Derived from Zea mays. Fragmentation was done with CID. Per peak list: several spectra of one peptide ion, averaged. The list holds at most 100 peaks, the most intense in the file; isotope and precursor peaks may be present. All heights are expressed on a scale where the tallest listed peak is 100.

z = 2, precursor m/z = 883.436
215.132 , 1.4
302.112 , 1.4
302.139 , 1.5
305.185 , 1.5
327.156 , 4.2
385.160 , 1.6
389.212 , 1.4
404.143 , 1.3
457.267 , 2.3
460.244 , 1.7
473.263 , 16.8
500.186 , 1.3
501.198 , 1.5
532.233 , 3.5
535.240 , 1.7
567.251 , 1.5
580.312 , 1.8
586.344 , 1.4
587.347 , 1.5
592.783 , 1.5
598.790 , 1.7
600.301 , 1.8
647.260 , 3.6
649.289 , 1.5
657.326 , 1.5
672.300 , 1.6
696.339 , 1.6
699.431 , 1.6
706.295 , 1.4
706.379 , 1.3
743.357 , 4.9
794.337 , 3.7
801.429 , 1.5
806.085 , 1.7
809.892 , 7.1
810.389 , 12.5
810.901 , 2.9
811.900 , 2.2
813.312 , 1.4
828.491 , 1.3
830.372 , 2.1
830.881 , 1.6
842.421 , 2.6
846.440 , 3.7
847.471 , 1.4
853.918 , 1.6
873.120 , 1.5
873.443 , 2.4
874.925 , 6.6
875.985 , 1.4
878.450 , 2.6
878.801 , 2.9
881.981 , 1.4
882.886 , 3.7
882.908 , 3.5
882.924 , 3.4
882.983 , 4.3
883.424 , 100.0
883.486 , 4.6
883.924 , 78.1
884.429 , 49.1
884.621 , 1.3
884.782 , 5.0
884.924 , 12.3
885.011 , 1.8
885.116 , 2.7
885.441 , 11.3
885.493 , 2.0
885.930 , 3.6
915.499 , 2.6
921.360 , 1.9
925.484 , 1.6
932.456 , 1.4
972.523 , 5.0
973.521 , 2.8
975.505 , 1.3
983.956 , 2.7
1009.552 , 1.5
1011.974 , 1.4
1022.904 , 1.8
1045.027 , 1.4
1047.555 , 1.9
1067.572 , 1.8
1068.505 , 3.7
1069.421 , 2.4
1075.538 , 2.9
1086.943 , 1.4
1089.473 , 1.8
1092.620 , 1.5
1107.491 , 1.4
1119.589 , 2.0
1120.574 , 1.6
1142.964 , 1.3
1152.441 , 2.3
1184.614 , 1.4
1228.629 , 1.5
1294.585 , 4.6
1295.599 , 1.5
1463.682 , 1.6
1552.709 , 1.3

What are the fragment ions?
305.19: y3 +SAK, 473.26: y5 +PA, 586.34: y6 +I, 699.43: y7 +I, 915.50: y9 +SE, 972.52: y10 +G, 1119.59: y11 +F, 809.89: y16^2, 532.23: b5, 647.26: b6 +D, 794.34: b7 +F, 921.36: b9-NH3, 874.93: precursor-NH3^2, 883.42: precursor^2, 385.16: internal PTAN(+0.98), 500.19: internal PTAN(+0.98)D, 810.39: y16^2+i, 810.90: y16^2+2i, 883.92: precursor^2+i, 884.43: precursor^2+2i, 884.92: precursor^2+3i, 973.52: y10+i, 1120.57: y11+i

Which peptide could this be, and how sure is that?
FPTAN(+0.98)DFGSEIIPASAK
Reliability: almost certain, 99%

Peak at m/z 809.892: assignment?
The ion observed at m/z 809.892 is y16^2. It represents the last 16 residues (PTANDFGSEIIPASAK), charge 2+.